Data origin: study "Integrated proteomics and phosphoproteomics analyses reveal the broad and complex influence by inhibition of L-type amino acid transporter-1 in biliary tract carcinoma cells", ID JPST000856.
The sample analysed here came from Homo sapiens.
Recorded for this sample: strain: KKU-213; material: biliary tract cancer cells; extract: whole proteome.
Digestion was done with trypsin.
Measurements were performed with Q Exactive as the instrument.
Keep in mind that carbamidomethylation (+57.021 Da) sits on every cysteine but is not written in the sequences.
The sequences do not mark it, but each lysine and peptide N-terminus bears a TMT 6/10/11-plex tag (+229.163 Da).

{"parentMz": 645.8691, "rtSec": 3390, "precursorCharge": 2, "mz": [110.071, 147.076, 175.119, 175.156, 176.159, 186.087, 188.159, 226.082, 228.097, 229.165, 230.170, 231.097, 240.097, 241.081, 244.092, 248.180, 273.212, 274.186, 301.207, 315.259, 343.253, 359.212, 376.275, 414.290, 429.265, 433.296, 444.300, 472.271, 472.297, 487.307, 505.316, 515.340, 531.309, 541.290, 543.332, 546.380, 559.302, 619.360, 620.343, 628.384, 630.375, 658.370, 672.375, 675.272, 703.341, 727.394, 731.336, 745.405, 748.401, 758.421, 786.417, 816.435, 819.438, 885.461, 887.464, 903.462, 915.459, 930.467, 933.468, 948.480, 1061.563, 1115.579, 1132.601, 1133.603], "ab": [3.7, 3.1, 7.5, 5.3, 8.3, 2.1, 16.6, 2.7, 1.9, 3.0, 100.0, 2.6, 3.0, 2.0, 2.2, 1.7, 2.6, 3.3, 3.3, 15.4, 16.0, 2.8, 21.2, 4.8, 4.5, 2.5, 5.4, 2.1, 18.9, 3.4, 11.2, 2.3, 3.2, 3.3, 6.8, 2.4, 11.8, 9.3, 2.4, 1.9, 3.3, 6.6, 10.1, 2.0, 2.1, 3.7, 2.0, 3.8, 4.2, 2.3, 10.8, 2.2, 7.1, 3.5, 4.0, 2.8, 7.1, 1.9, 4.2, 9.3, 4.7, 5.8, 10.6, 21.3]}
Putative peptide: LEAENEK
Confidence: 60%
Other possibilities: IEAENEK (35%)
The I/L forms fit the peaks equally well.
Precursor neutral mass: 1289.724 Da
Peaks accounted for, taking the likeliest candidate:
- 230.170: intact tag
- 376.275: y1
- 472.297: b2
- 343.253: b1
- 315.259: a1
- 505.316: y2
- 786.417: b5
- 672.375: b4
- 948.480: y6
- 619.360: y3
- 819.438: y5
- 915.459: b6
- 543.332: b3
- 444.300: a2
- 748.401: y4
- 887.464: a6
- 487.307: y2-H2O
- 515.340: a3
- 758.421: a5
- 930.467: y6-H2O